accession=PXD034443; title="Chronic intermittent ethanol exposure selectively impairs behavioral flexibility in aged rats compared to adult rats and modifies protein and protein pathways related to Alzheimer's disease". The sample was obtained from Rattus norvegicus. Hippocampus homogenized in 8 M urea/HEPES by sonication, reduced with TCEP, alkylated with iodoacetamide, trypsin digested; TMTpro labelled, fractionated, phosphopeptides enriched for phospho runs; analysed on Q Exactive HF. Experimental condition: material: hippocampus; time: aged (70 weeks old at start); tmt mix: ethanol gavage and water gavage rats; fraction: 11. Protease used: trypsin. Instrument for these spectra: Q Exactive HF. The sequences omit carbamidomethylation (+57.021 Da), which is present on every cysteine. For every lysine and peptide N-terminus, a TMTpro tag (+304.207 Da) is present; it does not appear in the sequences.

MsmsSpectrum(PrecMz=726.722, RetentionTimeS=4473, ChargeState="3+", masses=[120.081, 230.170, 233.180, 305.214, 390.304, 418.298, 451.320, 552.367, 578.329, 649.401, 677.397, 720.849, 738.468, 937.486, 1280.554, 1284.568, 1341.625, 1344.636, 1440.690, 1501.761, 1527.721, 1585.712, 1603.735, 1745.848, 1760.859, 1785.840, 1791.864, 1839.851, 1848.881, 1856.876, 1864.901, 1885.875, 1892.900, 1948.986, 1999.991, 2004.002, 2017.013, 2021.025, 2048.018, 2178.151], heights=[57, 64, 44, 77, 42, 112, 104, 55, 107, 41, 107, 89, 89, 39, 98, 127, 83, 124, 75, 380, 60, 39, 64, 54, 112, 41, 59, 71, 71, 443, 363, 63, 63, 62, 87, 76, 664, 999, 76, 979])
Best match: LCVPAMNVNDSVTK, carrying a sodium ion in place of a proton (+21.982 Da) at an undetermined site
Confidence: probable
Not ruled out: none in contention
Matched peaks: 2178.151 is precursor | 1501.761 is y11 | 418.298 is b1 | 1760.859 is y13 | 677.397 is b3 | 578.329 is b2 | 451.320 is y1 | 738.468 is y4 | 305.214 is intact tag | 1440.690 is b10 | 1527.721 is b11 | 552.367 is y2 | 390.304 is a1 | 649.401 is a3